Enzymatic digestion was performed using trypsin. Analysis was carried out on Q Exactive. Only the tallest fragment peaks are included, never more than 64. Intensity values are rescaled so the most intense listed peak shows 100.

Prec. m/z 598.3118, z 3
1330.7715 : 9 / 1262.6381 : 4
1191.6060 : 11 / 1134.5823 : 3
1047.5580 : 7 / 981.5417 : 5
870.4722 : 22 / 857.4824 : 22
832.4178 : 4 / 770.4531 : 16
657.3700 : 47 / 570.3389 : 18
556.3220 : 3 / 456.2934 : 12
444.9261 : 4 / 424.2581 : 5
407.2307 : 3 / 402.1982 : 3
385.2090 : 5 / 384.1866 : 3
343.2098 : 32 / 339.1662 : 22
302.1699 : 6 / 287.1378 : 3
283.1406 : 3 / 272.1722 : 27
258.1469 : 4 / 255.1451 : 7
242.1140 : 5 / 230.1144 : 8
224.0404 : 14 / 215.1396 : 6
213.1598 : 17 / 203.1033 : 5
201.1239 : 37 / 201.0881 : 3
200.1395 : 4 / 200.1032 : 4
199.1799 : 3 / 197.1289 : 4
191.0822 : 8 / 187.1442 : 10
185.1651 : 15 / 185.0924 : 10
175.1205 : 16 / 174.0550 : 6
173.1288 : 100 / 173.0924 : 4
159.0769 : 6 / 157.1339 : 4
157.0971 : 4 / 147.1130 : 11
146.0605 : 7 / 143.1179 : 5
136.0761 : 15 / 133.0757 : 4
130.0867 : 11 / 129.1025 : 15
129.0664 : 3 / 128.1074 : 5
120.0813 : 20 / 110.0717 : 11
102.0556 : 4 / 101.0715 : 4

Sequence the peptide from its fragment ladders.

Charge 3+ and m/z 598.3118 put the neutral mass of the precursor at 1791.914 Da.

The y series goes from the C-terminus, and its starting value is water plus a proton (19.018):
y1 175.1205: +156.1027 = R
y2 272.1722: +97.0517 = P
y3 343.2098: +71.0376 = A
y4 456.2934: +113.0836 = L/I
y5 570.3389: +114.0455 = N
y6 657.3700: +87.0311 = S
y7 770.4531: +113.0831 = L/I
y8 857.4824: +87.0293 = S
y9 1047.5580: +190.0756 = W(+3.99)
y10 1134.5823: +87.0243 = S
y11 1191.6060: +57.0237 = G
y12 1262.6381: +71.0321 = A
Going from the last y ion to the whole peptide (MH+): 530.28 = a gap that this step does not resolve

b series, read from the N-terminus, beginning at a proton (1.007):
b2 201.1239: +200.1166 = a gap that fits L/I + S, or T + V (order open)
b3 302.1699: +101.0460 = T

The complement of y 1262.6381 lies 229.12 from b 302.1699: a gap that fits Q + T (order open)

Partial sequence: [200.1166]T[229.12]AGSW(kyn)SLSNLAPR. Mass does not tell L from I, so L stands for either.

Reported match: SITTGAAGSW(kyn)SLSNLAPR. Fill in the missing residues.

SI accounts for the 200.1166 gap (calc. 200.116).
TGA accounts for the 229.12 gap (calc. 229.106).
Calculated mass 1791.912 Da; observed 1791.914 Da.

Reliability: highly likely
Peak annotations:
175.1205 y1+
272.1722 y2+
343.2098 y3+
456.2934 y4+
570.3389 y5+
657.3700 y6+
770.4531 y7+
857.4824 y8+
1047.5580 y9+
1134.5823 y10+
1191.6060 y11+
1262.6381 y12+
201.1239 b2+
302.1699 b3+
255.1451 y2-NH3+
385.2090 b4-H2O+
173.1288 a2+
101.0715 internal-GA-CO
129.0664 internal-GA
159.0769 internal-TG
185.0924 internal-TT-H2O
187.1442 internal-IT-CO
197.1289 internal-IT-H2O
200.1032 internal-GAA
203.1033 internal-TT
215.1396 internal-IT
230.1144 internal-TGA
287.1378 internal-AAGS
402.1982 internal-SLSN